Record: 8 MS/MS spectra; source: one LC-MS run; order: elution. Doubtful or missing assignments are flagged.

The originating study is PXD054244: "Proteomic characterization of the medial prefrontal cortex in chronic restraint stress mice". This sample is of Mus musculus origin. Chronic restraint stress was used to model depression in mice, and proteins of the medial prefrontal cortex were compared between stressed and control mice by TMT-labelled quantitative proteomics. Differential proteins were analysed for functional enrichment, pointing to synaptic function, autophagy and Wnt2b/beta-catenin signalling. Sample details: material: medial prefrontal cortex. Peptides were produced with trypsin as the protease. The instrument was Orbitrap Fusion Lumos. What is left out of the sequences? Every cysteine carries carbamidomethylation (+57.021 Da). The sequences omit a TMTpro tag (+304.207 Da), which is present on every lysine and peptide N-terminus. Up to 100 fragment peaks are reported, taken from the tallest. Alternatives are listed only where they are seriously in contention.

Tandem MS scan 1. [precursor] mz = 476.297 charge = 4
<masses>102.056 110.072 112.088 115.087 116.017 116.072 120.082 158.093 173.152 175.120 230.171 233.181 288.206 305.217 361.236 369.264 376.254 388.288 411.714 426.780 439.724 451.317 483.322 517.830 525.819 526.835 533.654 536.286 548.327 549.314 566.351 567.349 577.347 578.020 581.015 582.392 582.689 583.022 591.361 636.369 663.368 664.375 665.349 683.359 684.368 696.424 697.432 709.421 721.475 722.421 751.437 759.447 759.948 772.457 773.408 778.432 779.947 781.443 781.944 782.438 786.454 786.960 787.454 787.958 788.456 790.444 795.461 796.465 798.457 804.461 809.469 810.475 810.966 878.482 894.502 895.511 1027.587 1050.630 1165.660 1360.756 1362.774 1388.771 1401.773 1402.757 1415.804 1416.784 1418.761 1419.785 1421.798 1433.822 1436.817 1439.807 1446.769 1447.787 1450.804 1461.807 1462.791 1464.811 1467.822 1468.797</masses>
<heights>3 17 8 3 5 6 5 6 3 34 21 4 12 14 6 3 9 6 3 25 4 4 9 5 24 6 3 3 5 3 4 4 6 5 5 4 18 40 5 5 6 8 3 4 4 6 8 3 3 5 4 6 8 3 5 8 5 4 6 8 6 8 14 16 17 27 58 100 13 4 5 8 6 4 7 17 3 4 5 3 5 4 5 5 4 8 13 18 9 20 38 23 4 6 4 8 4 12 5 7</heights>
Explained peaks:
m/z 102.06: immonium E
m/z 112.09: immonium R-NH3
m/z 158.09: y(1)-NH3+
m/z 175.12: y(1)+
m/z 305.22: whole tag
m/z 361.24: y(3)++
m/z 369.26: b(1)++
m/z 426.78: b(2)++
m/z 483.32: b(3)++
m/z 517.83: b(4)-H2O++
m/z 525.82: y(6)++
m/z 526.84: b(4)++
m/z 591.36: b(5)++
m/z 721.48: y(3)+
m/z 1050.63: y(6)+
m/z 1165.66: y(7)+
Best match: KDISENKR (0.90)
Backbone bonds with an ion: 6 of 7; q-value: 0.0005

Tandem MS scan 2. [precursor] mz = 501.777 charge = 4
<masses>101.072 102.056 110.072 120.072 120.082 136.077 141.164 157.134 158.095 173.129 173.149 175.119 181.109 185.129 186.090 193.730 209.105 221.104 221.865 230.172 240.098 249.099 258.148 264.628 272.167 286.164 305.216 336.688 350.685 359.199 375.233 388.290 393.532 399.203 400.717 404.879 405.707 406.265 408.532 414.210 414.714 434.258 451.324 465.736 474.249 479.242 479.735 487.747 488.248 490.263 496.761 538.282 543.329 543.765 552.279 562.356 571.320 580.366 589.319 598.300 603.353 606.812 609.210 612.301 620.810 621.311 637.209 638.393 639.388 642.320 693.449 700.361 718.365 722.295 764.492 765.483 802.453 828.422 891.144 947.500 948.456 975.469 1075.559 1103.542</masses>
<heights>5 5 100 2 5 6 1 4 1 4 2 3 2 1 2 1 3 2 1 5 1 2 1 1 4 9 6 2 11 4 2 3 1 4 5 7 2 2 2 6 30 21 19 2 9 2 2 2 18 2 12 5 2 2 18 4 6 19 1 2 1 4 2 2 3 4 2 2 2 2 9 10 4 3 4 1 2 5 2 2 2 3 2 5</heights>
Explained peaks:
m/z 101.07: immonium Q
m/z 102.06: immonium E
m/z 110.07: immonium H
m/z 120.08: immonium F
m/z 157.13: internal AI-CO
m/z 181.11: internal HA-CO
m/z 185.13: internal AI
m/z 209.11: internal HA
m/z 286.16: b(2)++
m/z 305.22: whole tag
m/z 350.69: b(3)++
m/z 359.20: y(9)++++
m/z 405.71: b(4)-H2O++
m/z 406.27: a(1)+
m/z 414.21: b(7)+++
m/z 414.71: b(4)++
m/z 434.26: b(1)+
m/z 451.32: y(1)+
m/z 479.24: b(5)-H2O++
m/z 479.74: b(5)-NH3++
m/z 488.25: b(5)++
m/z 543.33: a(2)+
m/z 543.77: b(6)-NH3++
m/z 552.28: b(6)++
m/z 562.36: y(2)-H2O+
m/z 571.32: b(2)+
m/z 580.37: y(2)+
m/z 612.30: b(7)-NH3++
m/z 620.81: b(7)++
m/z 621.31: b(7)++ isotope
m/z 693.45: y(3)+
m/z 700.36: b(3)+
m/z 764.49: y(4)+
m/z 828.42: b(4)+
m/z 1075.56: a(6)+
m/z 1103.54: b(6)+
Best match: EHEQFQHAIEK (0.99)
Backbone bonds with an ion: 10 of 10; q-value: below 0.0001

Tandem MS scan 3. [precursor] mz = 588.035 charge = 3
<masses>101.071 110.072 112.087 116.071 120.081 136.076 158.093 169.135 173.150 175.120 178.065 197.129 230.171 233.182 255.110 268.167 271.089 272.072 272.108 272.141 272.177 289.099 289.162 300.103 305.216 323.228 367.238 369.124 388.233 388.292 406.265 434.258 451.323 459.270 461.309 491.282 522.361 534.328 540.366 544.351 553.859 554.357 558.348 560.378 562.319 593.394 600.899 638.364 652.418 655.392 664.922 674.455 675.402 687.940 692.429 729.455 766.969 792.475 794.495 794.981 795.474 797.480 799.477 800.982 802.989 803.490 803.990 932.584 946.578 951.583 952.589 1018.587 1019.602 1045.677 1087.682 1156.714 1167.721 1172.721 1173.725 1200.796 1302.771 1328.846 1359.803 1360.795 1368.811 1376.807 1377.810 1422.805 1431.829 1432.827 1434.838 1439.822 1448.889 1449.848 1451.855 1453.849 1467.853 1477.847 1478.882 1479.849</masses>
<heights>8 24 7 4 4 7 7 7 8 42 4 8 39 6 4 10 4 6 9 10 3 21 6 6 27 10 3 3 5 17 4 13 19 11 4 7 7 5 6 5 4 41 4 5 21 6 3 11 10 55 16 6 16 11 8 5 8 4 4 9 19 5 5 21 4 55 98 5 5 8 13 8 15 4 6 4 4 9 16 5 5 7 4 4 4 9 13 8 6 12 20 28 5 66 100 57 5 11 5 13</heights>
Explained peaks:
m/z 112.09: immonium R-NH3
m/z 158.09: y(1)-NH3+
m/z 175.12: y(1)+
m/z 268.17: internal PVA
m/z 272.14: y(2)-NH3+
m/z 289.16: y(2)+
m/z 305.22: whole tag
m/z 367.24: internal PVAV
m/z 388.23: y(3)+
m/z 406.27: a(1)+
m/z 434.26: b(1)+
m/z 459.27: y(4)+
m/z 491.28: b(2)+
m/z 534.33: a(3)+
m/z 544.35: y(7)++
m/z 554.36: b(5)++
m/z 562.32: b(3)+
m/z 600.90: y(8)++
m/z 638.36: y(6)-NH3+
m/z 652.42: b(7)++
m/z 655.39: y(6)+
m/z 664.92: y(10)++
m/z 674.46: internal GALK
m/z 675.40: b(4)+
m/z 687.94: b(8)++
m/z 794.50: b(10)++
m/z 1328.85: y(10)+
Best match: EGALKPVAVNR (0.99)
Backbone bonds with an ion: 9 of 10; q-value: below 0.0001

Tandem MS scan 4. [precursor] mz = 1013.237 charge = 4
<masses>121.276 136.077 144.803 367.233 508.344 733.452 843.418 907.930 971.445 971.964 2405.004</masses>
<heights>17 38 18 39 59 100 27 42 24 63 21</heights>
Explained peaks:
m/z 136.08: immonium Y
m/z 367.23: y(4)++
m/z 508.34: y(2)+
m/z 733.45: y(4)+
m/z 971.45: b(15)++
Best match: ASYSSGYQSHQGQQQPYNQSQYSSYGTPQGK (0.60)

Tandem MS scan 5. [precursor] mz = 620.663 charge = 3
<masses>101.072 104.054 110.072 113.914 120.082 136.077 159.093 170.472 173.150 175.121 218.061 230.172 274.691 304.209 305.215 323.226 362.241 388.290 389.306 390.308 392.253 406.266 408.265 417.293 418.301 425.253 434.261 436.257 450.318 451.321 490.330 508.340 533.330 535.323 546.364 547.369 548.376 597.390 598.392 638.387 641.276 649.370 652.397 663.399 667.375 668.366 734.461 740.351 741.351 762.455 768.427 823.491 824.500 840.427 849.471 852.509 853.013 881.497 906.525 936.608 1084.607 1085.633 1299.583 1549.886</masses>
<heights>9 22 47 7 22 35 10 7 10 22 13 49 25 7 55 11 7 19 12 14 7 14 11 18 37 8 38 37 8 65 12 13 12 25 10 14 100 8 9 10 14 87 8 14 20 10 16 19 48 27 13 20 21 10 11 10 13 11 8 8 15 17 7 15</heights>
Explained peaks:
m/z 104.05: immonium M
m/z 274.69: y(2)++
m/z 305.22: whole tag
m/z 408.27: a(1)+
m/z 436.26: b(1)+
m/z 451.32: y(1)+
m/z 535.32: b(2)+
m/z 548.38: y(2)+
m/z 649.37: b(3)+
m/z 663.40: y(3)+
m/z 734.46: a(4)+
m/z 762.46: b(4)+
m/z 849.47: b(5)+
Best match: MVNLSGCMDPK (0.99)
Backbone bonds with an ion: 8 of 10; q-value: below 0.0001

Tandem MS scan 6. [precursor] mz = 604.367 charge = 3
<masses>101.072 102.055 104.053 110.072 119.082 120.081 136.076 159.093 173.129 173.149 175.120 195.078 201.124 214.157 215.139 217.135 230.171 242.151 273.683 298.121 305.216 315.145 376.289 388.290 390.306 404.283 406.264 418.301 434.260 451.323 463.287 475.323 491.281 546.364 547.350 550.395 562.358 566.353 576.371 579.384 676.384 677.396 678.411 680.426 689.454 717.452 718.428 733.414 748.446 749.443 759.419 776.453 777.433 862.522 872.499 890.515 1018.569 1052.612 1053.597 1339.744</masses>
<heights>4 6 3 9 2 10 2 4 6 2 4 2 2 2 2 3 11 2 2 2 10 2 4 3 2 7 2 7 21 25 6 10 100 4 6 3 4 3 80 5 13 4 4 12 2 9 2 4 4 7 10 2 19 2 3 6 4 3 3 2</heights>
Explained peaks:
m/z 101.07: immonium Q
m/z 102.06: immonium E
m/z 305.22: whole tag
m/z 390.31: a(1)+
m/z 418.30: b(1)+
m/z 451.32: y(1)+
m/z 547.35: b(2)+
m/z 562.36: y(2)-NH3+
m/z 579.38: y(2)+
m/z 676.38: b(3)+
m/z 680.43: y(3)+
m/z 759.42: b(4)-H2O+
m/z 777.43: b(4)+
m/z 862.52: a(5)+
m/z 872.50: b(5)-H2O+
m/z 890.52: b(5)+
m/z 1018.57: b(6)+
Best match: LEETIQITQK (0.99)
Backbone bonds with an ion: 9 of 9; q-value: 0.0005

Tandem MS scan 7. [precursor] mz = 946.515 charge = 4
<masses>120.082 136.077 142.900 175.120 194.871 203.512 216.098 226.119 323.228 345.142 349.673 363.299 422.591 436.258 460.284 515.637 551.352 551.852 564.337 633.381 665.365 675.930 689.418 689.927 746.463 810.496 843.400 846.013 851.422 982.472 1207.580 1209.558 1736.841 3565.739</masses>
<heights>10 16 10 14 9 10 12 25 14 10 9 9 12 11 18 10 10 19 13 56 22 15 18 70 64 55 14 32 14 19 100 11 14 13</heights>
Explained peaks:
m/z 120.08: immonium F
m/z 136.08: immonium Y
m/z 175.12: y(1)+
m/z 216.10: internal TN
m/z 226.12: y(3)++
m/z 345.14: internal TNE
m/z 422.59: b(5)+++
m/z 460.28: b(6)+++
m/z 551.85: b(4)++
m/z 633.38: b(5)++
m/z 665.37: y(5)+
m/z 689.93: b(6)++
m/z 746.46: b(7)++
m/z 810.50: b(8)++
m/z 846.01: b(9)++
m/z 851.42: y(7)+
m/z 982.47: y(8)+
m/z 1207.58: y(10)+
Best match: KHLDYLIQATNETNVNIPQMADTLFER (0.90)
Backbone bonds with an ion: 12 of 26; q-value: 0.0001

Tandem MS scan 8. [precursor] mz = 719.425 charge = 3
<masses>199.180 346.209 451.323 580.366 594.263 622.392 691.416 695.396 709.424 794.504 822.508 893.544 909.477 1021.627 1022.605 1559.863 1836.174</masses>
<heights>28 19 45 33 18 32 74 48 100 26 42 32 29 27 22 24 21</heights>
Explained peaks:
m/z 451.32: y(1)+
m/z 580.37: y(2)+
m/z 622.39: b(3)+
m/z 691.42: b(4)-H2O+
m/z 695.40: y(3)+
m/z 709.42: b(4)+
m/z 822.51: b(5)+
m/z 893.54: b(6)+
m/z 1559.86: b(12)-NH3+
Best match: FGLSIAQLIDVDEK (0.99)
Backbone bonds with an ion: 7 of 13; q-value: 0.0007